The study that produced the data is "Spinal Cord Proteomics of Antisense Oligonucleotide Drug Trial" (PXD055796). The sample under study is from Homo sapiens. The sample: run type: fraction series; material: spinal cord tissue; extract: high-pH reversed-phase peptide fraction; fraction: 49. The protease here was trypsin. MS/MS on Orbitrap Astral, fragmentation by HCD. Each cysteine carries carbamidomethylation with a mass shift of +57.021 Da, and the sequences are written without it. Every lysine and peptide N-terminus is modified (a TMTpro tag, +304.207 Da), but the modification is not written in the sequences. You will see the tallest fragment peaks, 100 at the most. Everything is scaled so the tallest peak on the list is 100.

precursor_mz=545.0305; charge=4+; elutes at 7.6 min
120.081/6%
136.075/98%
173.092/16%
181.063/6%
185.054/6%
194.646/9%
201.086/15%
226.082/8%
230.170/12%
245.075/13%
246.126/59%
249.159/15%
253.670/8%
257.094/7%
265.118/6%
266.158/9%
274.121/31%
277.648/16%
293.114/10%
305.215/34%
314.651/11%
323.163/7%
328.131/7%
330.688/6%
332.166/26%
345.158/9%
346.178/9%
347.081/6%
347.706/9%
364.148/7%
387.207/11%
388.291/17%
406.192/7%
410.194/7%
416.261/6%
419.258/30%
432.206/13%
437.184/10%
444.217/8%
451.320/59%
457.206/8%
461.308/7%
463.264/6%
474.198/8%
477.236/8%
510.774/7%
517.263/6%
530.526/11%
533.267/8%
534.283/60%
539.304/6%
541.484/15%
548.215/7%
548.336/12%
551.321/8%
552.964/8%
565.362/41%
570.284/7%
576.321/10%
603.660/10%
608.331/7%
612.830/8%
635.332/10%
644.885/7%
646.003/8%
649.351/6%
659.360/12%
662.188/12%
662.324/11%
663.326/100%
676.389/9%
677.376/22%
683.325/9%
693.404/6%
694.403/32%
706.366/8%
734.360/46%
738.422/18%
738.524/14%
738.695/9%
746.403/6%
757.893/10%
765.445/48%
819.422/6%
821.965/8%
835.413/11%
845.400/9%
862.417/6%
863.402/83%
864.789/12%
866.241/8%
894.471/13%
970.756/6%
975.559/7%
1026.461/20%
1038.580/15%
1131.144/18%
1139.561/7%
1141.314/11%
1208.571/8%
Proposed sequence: NDEAEYICIAENK
Certainty: confident
Modified residues: only the fixed ones; Elemental formula: C81[13C]14H151N19[15N]4O32S; Theoretical neutral mass: 2176.0967 Da; Precursor mass error: -1.8 ppm; Cleavages seen: 11 of 12; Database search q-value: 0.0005; Source protein: Neural cell adhesion molecule 1 (NCAM1, P13591); Protein positions: 280-292; Measured neutral mass: 2176.093 Da; Stretches of unproven order: C8-I9
Peak identities: 136.075 immonium Y | 173.092 int(EA-CO) | 201.086 int(EA) | 245.075 int(DE) | 246.126 int(IC-CO) | 265.118 int(EY-CO) | 274.121 int(IC) | 293.114 int(EY) | 305.215 tag ion | 345.158 int(CIA) | 347.706 y3^2+ | 364.148 int(AEY) | 387.207 int(ICI) | 419.258 b1 | 437.184 int(YIC) | 451.320 y1 | 474.198 int(CIAE) | 477.236 int(AEYI) | 510.774 y6-H2O^2+ | 517.263 b2-NH3 | 534.283 b2 | 548.336 y2-NH3 | 565.362 y2 | 576.321 y7^2+ | 635.332 a3 | 649.351 y8-NH3^2+ | 663.326 b3 | 676.389 y3-H2O | 677.376 y3-NH3 | 694.403 y3 | 706.366 a4 | 734.360 b4 | 757.893 y10^2+ | 765.445 y4 | 835.413 a5 | 845.400 b5-H2O | 863.402 b5 | 1026.461 b6 | 1139.561 b7